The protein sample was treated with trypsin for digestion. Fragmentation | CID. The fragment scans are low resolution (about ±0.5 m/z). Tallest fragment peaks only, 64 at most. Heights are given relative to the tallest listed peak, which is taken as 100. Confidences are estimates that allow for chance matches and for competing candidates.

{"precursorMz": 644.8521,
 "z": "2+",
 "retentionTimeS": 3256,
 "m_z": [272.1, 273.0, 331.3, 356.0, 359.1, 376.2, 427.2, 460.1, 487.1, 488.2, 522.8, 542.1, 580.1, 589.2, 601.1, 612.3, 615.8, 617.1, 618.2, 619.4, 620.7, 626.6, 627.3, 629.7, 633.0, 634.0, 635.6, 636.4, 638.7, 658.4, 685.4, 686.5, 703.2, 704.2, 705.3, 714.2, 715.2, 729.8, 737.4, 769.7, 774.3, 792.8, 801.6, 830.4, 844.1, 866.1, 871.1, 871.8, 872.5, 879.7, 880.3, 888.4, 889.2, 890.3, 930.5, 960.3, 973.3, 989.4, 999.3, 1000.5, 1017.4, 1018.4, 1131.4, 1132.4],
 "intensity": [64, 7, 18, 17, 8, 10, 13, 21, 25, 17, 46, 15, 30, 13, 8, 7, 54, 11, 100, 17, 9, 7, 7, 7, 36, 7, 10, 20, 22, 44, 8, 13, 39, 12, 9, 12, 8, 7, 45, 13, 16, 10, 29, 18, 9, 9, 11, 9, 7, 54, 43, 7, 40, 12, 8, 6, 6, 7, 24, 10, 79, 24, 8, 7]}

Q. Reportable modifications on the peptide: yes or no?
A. Yes. Modification list: a TMT 6/10/11-plex tag on the N-terminus.

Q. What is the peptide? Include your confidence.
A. (tmt)-EELLSSEPR (secure)

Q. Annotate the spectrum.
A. 1017.4 -> b7, 272.1 -> y2, 801.6 -> y7 or b5, 1018.4 -> b7 iso1, 460.1 -> a2, 331.3 -> a1, 488.2 -> b2 or y4, 714.2 -> b4, 359.1 -> b1, 930.5 -> y8, 601.1 -> b3, 989.4 -> a7, 888.4 -> b6

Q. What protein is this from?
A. Oxidation resistance protein 1 (Oxr1, Q4KMM3, Mus musculus), residues 350 to 358.

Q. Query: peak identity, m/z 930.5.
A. m/z 930.5 is assigned as y8, that is, the last 8 residues (ELLSSEPR), charge 1+.